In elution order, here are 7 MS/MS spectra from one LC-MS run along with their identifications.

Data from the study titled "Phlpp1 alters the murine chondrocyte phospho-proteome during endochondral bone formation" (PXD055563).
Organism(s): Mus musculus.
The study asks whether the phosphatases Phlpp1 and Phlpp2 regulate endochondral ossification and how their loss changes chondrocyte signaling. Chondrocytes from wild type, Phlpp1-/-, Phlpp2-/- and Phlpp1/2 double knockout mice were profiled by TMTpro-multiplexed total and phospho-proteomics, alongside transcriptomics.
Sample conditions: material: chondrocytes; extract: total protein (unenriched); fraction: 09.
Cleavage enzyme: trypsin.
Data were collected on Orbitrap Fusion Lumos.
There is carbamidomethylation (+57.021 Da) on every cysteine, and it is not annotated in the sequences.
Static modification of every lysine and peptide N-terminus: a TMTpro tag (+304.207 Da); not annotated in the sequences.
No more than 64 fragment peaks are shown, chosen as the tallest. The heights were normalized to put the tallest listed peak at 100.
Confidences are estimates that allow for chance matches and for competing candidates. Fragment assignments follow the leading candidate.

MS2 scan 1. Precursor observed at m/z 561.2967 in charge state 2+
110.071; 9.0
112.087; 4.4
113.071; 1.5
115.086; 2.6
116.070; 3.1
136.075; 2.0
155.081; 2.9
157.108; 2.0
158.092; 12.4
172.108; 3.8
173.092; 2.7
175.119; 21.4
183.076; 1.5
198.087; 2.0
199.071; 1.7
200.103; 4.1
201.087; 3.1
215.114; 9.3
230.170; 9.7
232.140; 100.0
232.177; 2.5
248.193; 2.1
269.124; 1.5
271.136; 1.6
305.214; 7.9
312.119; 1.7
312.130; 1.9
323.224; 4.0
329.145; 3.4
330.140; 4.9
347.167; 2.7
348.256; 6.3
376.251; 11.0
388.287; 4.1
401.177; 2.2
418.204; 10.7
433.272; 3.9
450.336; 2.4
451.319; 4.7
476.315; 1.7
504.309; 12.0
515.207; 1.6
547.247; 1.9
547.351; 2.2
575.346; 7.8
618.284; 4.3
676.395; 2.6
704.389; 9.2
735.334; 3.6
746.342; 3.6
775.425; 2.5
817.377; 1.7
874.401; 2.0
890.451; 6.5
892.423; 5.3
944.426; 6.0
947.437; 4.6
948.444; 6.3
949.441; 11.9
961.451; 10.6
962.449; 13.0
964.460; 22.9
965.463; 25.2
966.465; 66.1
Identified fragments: y1 +R 175.12, y2 +G 232.14, y3 +D 347.17, y4 +A 418.20, y5 +E 547.25, y6 +A 618.28, y7 +Q 746.34, b1 +A 376.25, b2 +Q 504.31, b3 +A 575.35, b4 +E 704.39, b5 +A 775.43, b6 +D 890.45, y1-H2O 157.11, y1-NH3 158.09, y2-NH3 215.11, y3-NH3 330.14, y4-NH3 401.18, a1 348.26, a2 476.32, a3 547.35, a4 676.40, QA-CO internal 172.11, AE-CO internal 173.09, AE-H2O internal 183.08, QA internal 200.10, AE internal 201.09, QAE internal 329.15, immonium R-NH3 112.09, intact tag 305.21
Candidate peptides:
1. AQAEADGR [0.99]

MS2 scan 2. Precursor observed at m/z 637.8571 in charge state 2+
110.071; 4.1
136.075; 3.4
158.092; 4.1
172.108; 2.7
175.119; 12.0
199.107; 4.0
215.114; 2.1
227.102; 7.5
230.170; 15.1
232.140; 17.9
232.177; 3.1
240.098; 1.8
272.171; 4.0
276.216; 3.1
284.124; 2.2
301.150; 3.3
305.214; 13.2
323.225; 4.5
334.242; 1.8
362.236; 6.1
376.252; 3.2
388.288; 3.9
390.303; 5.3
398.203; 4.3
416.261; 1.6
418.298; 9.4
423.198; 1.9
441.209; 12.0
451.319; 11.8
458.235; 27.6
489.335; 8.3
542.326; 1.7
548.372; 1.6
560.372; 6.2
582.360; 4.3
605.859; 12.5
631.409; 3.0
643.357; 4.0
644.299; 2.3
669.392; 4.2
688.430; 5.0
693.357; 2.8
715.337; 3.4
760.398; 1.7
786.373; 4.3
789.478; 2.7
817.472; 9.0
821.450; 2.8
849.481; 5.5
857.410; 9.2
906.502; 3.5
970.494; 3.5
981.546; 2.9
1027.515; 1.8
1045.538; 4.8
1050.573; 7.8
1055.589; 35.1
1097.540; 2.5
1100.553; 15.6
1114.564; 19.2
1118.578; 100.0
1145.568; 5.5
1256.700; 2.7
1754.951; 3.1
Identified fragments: y1 +R 175.12, y2 +G 232.14, y4 +PE 458.24, y6 +GE 644.30, y7 +A 715.34, y8 +A 786.37, y9 +A 857.41, b1 +L 418.30, b2 +A 489.34, b3 +A 560.37, b4 +A 631.41, b5 +G 688.43, b6 +E 817.47, y1-NH3 158.09, y2-NH3 215.11, y4-NH3 441.21, a1 390.30, a6 789.48, GEP internal 284.12, intact tag 305.21
Candidate peptides:
1. LAAAGEPEGR [0.99]

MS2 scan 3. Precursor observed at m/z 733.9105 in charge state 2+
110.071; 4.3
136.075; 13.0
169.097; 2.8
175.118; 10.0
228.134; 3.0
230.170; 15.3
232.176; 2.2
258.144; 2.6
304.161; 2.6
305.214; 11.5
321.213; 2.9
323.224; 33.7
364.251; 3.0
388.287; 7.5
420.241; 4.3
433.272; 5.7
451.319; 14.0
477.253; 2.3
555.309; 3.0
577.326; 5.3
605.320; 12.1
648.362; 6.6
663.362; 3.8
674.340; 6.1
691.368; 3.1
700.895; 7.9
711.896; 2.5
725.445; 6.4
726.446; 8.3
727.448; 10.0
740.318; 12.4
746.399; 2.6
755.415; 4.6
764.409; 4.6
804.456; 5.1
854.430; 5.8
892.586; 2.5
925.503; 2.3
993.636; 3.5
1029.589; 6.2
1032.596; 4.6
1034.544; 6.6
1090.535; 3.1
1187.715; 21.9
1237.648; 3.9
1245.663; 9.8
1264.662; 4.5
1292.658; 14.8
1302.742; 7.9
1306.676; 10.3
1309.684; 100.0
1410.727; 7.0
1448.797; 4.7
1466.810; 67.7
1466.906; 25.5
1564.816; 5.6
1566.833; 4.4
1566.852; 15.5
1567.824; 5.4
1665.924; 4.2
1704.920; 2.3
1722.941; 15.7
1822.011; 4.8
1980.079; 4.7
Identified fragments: y1 +R 175.12, y7 804.46, y9 +TE 1034.54, b1 +Q 433.27, b3 +TE 663.36, b4 +T 764.41, b4-H2O 746.40, precursor 1466.81, intact tag 305.21
Candidate peptides:
1. QTETLTSNLR [0.90]

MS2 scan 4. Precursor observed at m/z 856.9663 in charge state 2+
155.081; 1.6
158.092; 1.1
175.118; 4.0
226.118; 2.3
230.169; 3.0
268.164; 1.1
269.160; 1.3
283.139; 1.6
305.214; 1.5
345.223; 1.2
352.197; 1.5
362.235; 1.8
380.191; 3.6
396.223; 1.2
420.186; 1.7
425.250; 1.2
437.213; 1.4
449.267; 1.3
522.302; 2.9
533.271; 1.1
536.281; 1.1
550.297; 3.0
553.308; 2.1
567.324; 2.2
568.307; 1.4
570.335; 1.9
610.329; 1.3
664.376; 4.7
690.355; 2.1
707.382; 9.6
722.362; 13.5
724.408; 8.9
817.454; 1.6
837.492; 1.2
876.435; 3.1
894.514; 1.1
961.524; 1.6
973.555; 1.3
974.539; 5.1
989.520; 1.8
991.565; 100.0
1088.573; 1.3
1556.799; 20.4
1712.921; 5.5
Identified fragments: y1 +R 175.12, y3 +GL 345.22, y5 +PQ 570.34, y7 +PG 724.41, y8 +L 837.49, y9 +G 894.51, y10 +P 991.57, b1 +G 362.24, b2 +S 449.27, b5 +TGD 722.36, b7 +PG 876.44, b8 +L 989.52, y1-NH3 158.09, y5-NH3 553.31, y6-NH3 610.33, y7-NH3 707.38, y10-NH3 974.54, y11-H2O 1088.57, a8 961.52, precursor 1712.92, PG internal 155.08, PQ internal 226.12, PGL internal 268.16, GPQ internal 283.14, PGPQ internal 380.19, PQGL internal 396.22, PGPQG internal 437.21, PGPQGL internal 550.30, intact tag 305.21
Candidate peptides:
1. GSTGDPGLPGPQGLR [0.99]

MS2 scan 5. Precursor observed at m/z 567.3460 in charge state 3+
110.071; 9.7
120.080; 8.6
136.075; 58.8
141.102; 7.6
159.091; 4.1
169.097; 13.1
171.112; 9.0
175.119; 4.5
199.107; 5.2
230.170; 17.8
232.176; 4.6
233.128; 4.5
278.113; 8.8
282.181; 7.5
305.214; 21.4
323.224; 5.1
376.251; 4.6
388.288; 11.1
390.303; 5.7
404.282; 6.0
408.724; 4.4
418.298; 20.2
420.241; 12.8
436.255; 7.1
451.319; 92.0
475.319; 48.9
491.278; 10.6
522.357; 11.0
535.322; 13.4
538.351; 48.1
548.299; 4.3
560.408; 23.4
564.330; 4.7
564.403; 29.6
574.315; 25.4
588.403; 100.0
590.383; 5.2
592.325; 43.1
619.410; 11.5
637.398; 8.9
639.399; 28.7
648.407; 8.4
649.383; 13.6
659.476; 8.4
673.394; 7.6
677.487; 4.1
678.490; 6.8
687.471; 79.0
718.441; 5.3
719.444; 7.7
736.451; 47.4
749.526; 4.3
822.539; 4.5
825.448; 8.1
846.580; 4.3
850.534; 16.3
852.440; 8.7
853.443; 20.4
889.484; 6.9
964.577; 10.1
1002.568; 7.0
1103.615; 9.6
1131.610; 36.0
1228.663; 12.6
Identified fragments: y1 +K 451.32, y2 +S 538.35, y3 +T 639.40, y4 +P 736.45, b1 +L 418.30, b2 +G 475.32, b3 +I 588.40, b4 +V 687.47, b5 +Y 850.53, b6 +N 964.58, y4-H2O 718.44, y7-NH3^2+ 548.30, a1 390.30, a3 560.41, a4 659.48, a5 822.54, GI internal 171.11, PT internal 199.11, YN internal 278.11, immonium Y 136.08, intact tag 305.21
Candidate peptides:
1. LGIVYNPTSK [0.99]

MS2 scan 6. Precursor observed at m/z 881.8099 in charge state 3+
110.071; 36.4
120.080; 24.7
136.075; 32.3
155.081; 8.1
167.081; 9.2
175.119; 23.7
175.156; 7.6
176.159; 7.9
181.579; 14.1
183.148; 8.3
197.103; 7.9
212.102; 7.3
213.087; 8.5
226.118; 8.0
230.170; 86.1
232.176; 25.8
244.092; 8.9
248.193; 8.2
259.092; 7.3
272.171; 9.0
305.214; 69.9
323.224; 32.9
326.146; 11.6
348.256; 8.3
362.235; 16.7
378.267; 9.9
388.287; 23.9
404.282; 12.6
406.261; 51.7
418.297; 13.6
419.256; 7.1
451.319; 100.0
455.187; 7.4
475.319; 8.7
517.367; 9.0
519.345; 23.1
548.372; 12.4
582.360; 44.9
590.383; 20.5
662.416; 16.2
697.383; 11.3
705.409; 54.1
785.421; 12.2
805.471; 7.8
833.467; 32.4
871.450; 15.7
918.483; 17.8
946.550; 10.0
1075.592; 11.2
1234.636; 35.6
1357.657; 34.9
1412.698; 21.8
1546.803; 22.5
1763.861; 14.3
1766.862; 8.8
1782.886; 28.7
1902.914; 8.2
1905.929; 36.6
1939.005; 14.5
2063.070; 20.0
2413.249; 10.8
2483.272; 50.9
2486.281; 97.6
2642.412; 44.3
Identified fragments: y1 +K 451.32, y2 +M 582.36, y3 +D 697.38, y5 +SS 871.45, y14 1939.01, b1 +T 406.26, b2 +L 519.35, b3 +A 590.38, b4 +D 705.41, b5 +Q 833.47, b6 +L 946.55, b7 +E 1075.59, b11 1546.80, a1 378.27, a5 805.47, intact tag 305.21
Candidate peptides:
1. TLADQLEGREELLSSDMK [0.99]

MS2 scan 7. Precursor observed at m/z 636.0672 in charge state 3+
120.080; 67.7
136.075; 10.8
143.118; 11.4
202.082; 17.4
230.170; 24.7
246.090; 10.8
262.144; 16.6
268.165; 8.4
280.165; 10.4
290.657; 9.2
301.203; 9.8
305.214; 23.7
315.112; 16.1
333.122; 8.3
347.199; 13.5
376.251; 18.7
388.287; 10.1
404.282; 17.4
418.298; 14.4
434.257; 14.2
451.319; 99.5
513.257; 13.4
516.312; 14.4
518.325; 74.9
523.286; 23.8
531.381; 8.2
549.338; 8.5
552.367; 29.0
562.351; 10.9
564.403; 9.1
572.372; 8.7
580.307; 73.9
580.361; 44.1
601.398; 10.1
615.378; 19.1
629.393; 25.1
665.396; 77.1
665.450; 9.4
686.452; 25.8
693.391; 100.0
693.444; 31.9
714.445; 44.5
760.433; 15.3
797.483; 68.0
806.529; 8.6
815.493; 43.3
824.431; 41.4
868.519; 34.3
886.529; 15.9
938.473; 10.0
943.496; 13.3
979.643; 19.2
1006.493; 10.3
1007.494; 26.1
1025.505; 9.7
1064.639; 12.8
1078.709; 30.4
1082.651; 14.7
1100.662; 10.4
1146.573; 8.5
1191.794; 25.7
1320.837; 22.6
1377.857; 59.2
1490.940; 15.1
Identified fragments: y1 +K 451.32, y2 +E 580.36, y3 +L 693.44, y4 +L 806.53, b1 +V 404.28, b2 +N 518.33, b3 +P 615.38, b4 +V 714.45, b5 +T 815.49, b6 +A 886.53, b8 +LT 1100.66, y2-H2O 562.35, b5-H2O 797.48, b6-H2O 868.52, b8-H2O 1082.65, a4 686.45, intact tag 305.21
Candidate peptides:
1. VNPVTALTLLEK [0.99]